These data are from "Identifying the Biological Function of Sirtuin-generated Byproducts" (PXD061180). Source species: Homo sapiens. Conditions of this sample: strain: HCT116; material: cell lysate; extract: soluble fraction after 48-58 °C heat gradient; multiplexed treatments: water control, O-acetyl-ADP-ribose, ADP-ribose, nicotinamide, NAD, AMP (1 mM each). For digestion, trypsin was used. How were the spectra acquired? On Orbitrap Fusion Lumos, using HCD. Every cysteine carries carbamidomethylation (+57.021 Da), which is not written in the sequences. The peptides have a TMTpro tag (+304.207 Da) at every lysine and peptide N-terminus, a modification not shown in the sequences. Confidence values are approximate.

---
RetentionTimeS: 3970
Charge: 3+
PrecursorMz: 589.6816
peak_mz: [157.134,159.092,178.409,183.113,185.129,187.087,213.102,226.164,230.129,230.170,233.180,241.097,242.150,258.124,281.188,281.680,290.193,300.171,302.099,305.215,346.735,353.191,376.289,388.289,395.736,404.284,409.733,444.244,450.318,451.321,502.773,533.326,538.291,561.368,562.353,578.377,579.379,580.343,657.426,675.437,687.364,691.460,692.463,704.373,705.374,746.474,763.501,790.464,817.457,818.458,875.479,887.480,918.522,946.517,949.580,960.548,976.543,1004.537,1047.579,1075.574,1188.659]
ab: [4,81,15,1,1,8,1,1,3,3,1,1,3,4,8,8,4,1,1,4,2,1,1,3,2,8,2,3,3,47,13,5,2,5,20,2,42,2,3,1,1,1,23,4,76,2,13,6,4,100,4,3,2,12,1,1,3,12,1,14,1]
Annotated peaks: 451.321 y1 +K, 226.164 y1 2+, 579.379 y2 +Q, 290.193 y2 2+, 692.463 y3 +L, 346.735 y3 2+, 763.501 y4 +A, 949.580 y5 +W, 404.284 b1 +V, 533.326 b2 +E, 705.374 b4 +GD, 818.458 b5 +I, 1004.537 b6 +W, 1075.574 b7 +A, 1188.659 b8 +L, 561.368 y2-H2O, 281.680 y2-NH3 2+, 675.437 y3-NH3, 746.474 y4-NH3, 580.343 y7-H2O 2+, 687.364 b4-H2O, 376.289 a1, 562.353 a3, 790.464 a5, 976.543 a6, 1047.579 a7, 157.134 int(AL-CO), 185.129 int(AL), 230.129 int(WA-CO), 242.150 int(LQ), 258.124 int(WA), 300.171 int(IW), 302.099 int(EGD), 159.092 imm. W, 305.215 tag ion
Candidate sequences:
- VEGDIWALQK, high, 99%
Mods: only the fixed ones
Elemental formula: C69[13C]14H133N15[15N]4O22
Mass error: +0.3 ppm
Matched intensity: 83%
Taxon: Homo sapiens
Observed mass: 1766.023 Da
Order not fixed by the main ion series: G3-D4